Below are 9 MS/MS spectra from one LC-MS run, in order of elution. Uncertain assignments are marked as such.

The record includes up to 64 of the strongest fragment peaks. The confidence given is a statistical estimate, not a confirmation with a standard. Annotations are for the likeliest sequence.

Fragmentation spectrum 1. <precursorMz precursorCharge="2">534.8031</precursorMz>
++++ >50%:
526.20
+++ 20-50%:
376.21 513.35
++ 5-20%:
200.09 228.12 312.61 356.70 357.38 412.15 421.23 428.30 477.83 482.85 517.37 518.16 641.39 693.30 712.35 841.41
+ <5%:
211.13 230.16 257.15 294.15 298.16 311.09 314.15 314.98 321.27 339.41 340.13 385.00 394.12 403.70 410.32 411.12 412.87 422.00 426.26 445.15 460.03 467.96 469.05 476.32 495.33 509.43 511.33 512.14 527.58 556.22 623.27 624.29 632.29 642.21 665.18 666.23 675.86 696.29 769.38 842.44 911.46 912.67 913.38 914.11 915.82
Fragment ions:
- a2, 200.09
- b2-NH3, 211.13
- b2, 228.12
- y4++, 356.70
- y1, 376.21
- b4-NH3, 411.12
- y5-H2O++, 412.15
- y5++, 421.23
- b4, 428.30
- y6++, 477.83
- y2-H2O, 495.33
- y2, 513.35
- prec-H2O++, 526.20
- b5, 556.22
- y3-NH3, 624.29
- y3, 641.39
- y3 M+1, 642.21
- b6, 693.30
- y4, 712.35
- y5, 841.41
- y5 M+1, 842.44
Match: NLEAQHK[TMT6plex] (firm)
Modified residues: a TMT 6/10/11-plex tag on K7; Elemental formula: C43[13C]4H78N13[15N]O14; Theoretical neutral mass: 1067.5926 Da; Precursor error: -0.9 ppm; Share of listed intensity explained: 73%; Bond coverage: 6 of 6

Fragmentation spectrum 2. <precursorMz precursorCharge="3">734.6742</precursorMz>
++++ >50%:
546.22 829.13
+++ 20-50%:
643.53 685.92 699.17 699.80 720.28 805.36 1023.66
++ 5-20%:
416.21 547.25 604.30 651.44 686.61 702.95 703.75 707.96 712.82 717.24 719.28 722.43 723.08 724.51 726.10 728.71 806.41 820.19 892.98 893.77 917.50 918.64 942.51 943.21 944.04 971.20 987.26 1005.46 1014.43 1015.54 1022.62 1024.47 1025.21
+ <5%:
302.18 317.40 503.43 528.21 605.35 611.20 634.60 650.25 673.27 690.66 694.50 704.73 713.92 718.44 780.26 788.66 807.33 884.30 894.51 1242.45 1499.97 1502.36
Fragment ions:
- y3-NH3, 302.18
- b1, 317.40
- b2, 416.21
- b3, 503.43
- y6-H2O, 528.21
- y6, 546.22
- y6 M+1, 547.25
- b4, 604.30
- b4 M+1, 605.35
- y14++, 643.53
- b12++, 699.80
- y15++, 707.96
- prec-H2O+++, 728.71
- y9, 805.36
- y9 M+1, 806.41
- b15-H2O++, 820.19
- b15++, 829.13
- b17++, 892.98
- y19++, 893.77
- b7, 917.50
- b7 M+1, 918.64
- y10 or b18++, 942.51
- b19++, 971.20
- b20-H2O++, 1005.46
- b20++, 1014.43
Match: [TMT6plex]-SVSTPSEAGSQDSGDGAVGSR, carrying a sodium ion in place of a proton (+21.982 Da) at an undetermined site (good)

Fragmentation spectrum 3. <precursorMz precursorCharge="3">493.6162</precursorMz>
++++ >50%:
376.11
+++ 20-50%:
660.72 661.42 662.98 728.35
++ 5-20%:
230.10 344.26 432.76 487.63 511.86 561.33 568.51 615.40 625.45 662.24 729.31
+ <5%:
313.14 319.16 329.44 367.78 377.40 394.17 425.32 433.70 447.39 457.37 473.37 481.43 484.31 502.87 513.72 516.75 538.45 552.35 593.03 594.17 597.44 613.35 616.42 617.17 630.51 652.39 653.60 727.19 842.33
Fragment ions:
- b1, 344.26
- y1 or b5++, 376.11
- b6++, 432.76
- y2, 447.39
- b2, 457.37
- prec-H2O+++, 487.63
- y8++, 511.86
- b8++, 516.75
- b9++, 552.35
- y9++, 568.51
- y4, 615.40
- y4 M+1, 616.42
Match: [TMT6plex]-NIGVDNPAAK[TMT6plex] with a sodium ion in place of a proton (+21.982 Da); the site is not settled (good)

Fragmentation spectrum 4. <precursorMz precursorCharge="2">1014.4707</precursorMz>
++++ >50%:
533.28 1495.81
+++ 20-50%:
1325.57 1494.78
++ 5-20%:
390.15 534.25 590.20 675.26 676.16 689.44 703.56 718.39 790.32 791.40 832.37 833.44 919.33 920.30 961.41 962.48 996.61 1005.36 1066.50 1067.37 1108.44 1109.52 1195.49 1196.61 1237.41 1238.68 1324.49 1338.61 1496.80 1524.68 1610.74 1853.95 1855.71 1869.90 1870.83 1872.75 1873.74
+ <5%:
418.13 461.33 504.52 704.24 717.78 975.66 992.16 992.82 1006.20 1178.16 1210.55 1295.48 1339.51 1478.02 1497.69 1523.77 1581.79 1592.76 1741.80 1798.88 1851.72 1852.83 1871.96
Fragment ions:
- b2, 418.13
- b3, 533.28
- b3 M+1, 534.25
- b4, 590.20
- a5, 675.26
- y7, 689.44
- y8, 790.32
- y8 M+1, 791.40
- b6, 832.37
- b6 M+1, 833.44
- y9, 919.33
- b7, 961.41
- b7 M+1, 962.48
- y10, 1066.50
- b8, 1108.44
- y11, 1195.49
- b9, 1237.41
- y12, 1324.49
- b10, 1338.61
- b10 M+1, 1339.51
- y14, 1494.78
- b12, 1523.77
- b16, 1852.83
Match: [TMT6plex]-GMDGIEEFETGQGGSQR isolated at M+1 (firm)
Modified residues: a TMT 6/10/11-plex tag on the N-terminus; Elemental formula: C80[13C]4H132N23[15N]O32S; Theoretical neutral mass: 2025.9265 Da; Share of listed intensity explained: 46%; Bond coverage: 11 of 16; Species: Mus musculus

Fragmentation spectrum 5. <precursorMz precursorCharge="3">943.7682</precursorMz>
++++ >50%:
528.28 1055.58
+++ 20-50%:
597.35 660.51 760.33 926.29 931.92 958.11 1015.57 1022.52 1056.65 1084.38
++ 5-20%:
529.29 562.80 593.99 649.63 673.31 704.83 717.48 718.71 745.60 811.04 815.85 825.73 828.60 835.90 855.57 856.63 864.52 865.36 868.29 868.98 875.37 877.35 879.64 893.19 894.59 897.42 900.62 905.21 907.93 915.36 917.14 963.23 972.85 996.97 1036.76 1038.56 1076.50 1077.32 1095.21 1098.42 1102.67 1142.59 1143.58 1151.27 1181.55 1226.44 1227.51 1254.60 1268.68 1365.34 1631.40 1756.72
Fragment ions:
- y10++ or y5-H2O, 528.28
- y6, 660.51
- y17++ or b13++, 815.85
- y18++, 864.52
- b5, 868.29
- y19++, 907.93
- b6, 1015.57
- b19-H3PO4++, 1036.76
- y10-NH3, 1038.56
- y10, 1055.58
- y10 M+1, 1056.65
- b7, 1102.67
- y11, 1142.59
- b8-H2O or y12-H2O, 1181.55
- b9-H2O, 1268.68
Match: [TMT6plex]-LQS[Phospho]TEFSPSGSEAGSPGLQNGEGQR (tentative); [TMT6plex]-LQST[Phospho]EFSPSGSEAGSPGLQNGEGQR (speculative)
Same sequence; the site is what is uncertain.
Species: Mus musculus

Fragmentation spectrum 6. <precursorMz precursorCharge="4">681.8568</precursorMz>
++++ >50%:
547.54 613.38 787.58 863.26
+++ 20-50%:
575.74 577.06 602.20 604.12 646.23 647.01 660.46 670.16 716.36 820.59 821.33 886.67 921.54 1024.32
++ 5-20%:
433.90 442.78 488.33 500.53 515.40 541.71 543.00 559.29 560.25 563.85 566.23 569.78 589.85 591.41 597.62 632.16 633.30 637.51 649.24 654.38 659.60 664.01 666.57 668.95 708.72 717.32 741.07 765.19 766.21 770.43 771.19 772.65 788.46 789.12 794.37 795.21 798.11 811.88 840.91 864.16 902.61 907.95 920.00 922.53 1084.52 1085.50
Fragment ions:
- y4, 488.33
- y9++, 500.53
- y15+++, 547.54
- b13+++, 575.74
- y11++, 597.62
- y5, 602.20
- b14+++, 613.38
- b16+++, 670.16
- y6, 716.36
- y6 M+1, 717.32
- b11++, 766.21
- y7-NH3, 770.43
- y7, 787.58
- y7 M+1, 788.46
- b12++, 794.37
- y15++, 820.59
- b13++, 863.26
- y8, 886.67
- b6, 921.54
- b6 M+1, 922.53
- y18++, 1024.32
- b7, 1084.52
- b7 M+1, 1085.50
Match: [TMT6plex]-C[Carbamidomethyl]VSTPFYPHIVGHLVANNQQGR isolated at M+1 (firm)
Modified residues: a TMT 6/10/11-plex tag on the N-terminus and carbamidomethylation on C1; Elemental formula: C118[13C]4H188N35[15N]O33S; Theoretical neutral mass: 2722.3965 Da; Share of listed intensity explained: 60%; Bond coverage: 11 of 21; Species: Mus musculus

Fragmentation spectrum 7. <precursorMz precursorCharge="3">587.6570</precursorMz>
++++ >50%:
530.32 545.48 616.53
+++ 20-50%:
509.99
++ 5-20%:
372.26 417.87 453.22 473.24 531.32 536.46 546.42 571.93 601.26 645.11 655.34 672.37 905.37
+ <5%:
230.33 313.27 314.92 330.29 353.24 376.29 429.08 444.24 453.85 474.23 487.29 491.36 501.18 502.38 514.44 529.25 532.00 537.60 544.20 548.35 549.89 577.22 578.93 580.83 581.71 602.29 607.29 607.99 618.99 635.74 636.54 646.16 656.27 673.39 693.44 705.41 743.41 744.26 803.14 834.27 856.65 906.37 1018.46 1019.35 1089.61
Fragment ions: none made
Match: no reliable match

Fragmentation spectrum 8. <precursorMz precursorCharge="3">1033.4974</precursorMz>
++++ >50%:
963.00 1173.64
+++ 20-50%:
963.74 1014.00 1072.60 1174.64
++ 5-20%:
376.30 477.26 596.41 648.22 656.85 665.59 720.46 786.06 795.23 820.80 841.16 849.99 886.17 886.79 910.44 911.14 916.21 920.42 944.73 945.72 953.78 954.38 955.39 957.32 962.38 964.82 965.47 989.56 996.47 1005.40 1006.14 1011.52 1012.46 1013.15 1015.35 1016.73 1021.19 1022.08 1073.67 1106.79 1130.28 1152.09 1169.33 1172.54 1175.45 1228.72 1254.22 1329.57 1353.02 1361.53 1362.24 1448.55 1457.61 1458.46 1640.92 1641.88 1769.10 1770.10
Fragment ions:
- y1, 376.30
- y2, 477.26
- y4, 648.22
- y9++, 665.59
- y11++, 786.06
- y5, 795.23
- b12++, 820.80
- y12++, 849.99
- y6, 910.44
- y14-NH3++ or y14-H2O++, 954.38
- y14++, 963.00
- b7, 1072.60
- b7 M+1, 1073.67
- y16++, 1106.79
- b17++, 1152.09
- y8, 1169.33
- b8, 1173.64
- b8 M+1, 1174.64
- b19++, 1254.22
- y9, 1329.57
- b21++, 1361.53
- y10, 1457.61
- y10 M+1, 1458.46
- b12, 1640.92
- b12 M+1, 1641.88
- b13, 1769.10
- b13 M+1, 1770.10
Match: [TMT6plex]-SVNLDQWTPEQIQC[Carbamidomethyl]MQDM[Oxidation]GNTK[TMT6plex] isolated at M+1 (firm)
Modified residues: a TMT 6/10/11-plex tag on the N-terminus, carbamidomethylation on C14, oxidation on M18 and a TMT 6/10/11-plex tag on K22; Elemental formula: C124[13C]8H211N33[15N]2O44S3; Theoretical neutral mass: 3096.4720 Da; Share of listed intensity explained: 52%; Bond coverage: 14 of 21; Species: Mus musculus

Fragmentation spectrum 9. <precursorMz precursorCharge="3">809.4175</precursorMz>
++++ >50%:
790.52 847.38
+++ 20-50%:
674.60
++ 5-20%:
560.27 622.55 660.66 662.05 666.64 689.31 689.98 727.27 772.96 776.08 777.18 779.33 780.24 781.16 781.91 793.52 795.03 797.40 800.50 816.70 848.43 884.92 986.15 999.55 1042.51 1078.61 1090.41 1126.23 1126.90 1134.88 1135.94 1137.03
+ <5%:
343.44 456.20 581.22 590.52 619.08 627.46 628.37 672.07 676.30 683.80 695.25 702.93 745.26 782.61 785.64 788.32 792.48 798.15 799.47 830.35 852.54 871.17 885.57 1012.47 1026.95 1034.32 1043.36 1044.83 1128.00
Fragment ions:
- b2, 456.20
- y10-NH3++ or y10-H2O++, 560.27
- b11++, 689.31
- b13++, 790.52
- y7, 847.38
- y7 M+1, 848.43
- y18++, 986.15
- y19++, 1042.51
- b19++, 1126.90
Match: [TMT6plex]-LLSQEPSNGISSDPTVFLDR plus a sodium ion in place of a proton (+21.982 Da), site not determined (speculative)

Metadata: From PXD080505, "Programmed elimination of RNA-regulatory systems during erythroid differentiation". The study's record names Homo sapiens and Mus musculus. The study asks how the CTLH (GID) ubiquitin ligase complex, directed by YPEL5, eliminates RNA-regulatory proteins during late erythropoiesis. These runs are the 12 basic reversed-phase fractions of one TMT-multiplexed proteomics experiment on sorted blood reticulocytes, apparently comparing mice deficient in UBE2H or MAEA (CTLH pathway components) with controls. Recorded for this sample: material: sorted blood reticulocytes; method: TMT multiplexed, SPS-MS3 with FAIMS; fraction: BPRP fraction 05. The digesting enzyme was trypsin. The peptide ions were fragmented by CID. Fragment tolerance: 0.5 m/z.